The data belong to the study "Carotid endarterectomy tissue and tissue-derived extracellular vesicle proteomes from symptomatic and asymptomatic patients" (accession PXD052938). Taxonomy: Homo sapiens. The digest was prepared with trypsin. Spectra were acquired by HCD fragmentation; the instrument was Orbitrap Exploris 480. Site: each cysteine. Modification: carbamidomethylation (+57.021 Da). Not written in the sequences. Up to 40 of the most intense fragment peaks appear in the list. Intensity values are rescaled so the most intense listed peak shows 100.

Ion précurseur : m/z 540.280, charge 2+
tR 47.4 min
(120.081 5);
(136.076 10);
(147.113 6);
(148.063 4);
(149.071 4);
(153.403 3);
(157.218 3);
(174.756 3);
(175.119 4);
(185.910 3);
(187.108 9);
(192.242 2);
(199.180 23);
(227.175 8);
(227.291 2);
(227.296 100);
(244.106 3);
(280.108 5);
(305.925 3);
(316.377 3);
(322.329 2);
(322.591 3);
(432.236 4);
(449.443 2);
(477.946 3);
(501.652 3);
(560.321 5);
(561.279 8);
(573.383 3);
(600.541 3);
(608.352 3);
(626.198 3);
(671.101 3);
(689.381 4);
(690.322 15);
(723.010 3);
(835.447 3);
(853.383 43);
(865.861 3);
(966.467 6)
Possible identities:
* LLYEEWAR	99%
Molecular formula: C51H74N12O14
Monoisotopic mass: 1078.5447 Da
Backbone bonds with an ion: 6 of 7
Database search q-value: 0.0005
Protein match: Anoctamin-1 (ANO1, Q5XXA6)
Position in protein: 300-307
Organism: Homo sapiens
Observed mass: 1078.545 Da
Stretches of unproven order: W6-A7
Fragment assignments: y6 at 853.383, a2 at 199.180, y5 at 690.322, Y immonium at 136.076, b2 at 227.175, y4 at 561.279, y7 at 966.467, y1 at 175.119, y3 at 432.236